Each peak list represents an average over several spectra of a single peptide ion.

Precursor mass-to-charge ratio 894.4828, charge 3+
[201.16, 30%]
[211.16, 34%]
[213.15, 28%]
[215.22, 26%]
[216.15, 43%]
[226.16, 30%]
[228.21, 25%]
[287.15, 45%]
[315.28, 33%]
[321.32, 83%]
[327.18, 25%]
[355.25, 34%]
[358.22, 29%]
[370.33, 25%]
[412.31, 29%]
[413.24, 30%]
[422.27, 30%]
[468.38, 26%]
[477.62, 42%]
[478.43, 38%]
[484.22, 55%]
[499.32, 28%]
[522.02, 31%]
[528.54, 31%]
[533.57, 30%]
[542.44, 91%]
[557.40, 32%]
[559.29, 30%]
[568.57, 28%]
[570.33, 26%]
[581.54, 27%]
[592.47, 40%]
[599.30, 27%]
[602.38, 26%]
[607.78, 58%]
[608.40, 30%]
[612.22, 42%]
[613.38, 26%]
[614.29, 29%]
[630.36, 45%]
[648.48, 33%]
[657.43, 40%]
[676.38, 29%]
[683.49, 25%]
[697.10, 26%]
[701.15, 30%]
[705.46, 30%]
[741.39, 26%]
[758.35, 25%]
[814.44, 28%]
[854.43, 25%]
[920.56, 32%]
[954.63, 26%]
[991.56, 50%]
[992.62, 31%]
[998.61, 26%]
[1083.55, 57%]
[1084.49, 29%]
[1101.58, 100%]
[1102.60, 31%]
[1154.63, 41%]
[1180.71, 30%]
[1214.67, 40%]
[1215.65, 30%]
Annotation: 201.16 b2; 315.28 y3; 413.24 b4-18; 484.22 b5-18; 592.47 y6; 602.38 a6; 630.36 b6; 705.46 y7; 814.44 b8; 920.56 y9; 991.56 y10; 992.62 y10+i; 998.61 b10; 1154.63 y11
Call: SLDDAQIALAVIN[+0.9840]TTYASQIGL[+6.0201]TPAK (prob. 90%)
Formula: C112[13C]6H195N29O41 | Theoretical neutral mass: 2680.4267 Da | Cleavages seen: 10 of 25 | Species: Escherichia coli | Residues the ladder does not order: S1-L2, D3-Q6, I7-A8, L9-A10, V11-T15, S18-Q19, G21-T23, P24-K26

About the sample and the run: The sample was obtained from Escherichia coli. Acquired with HCD fragmentation. Fragment m/z values are accurate only to about 0.5.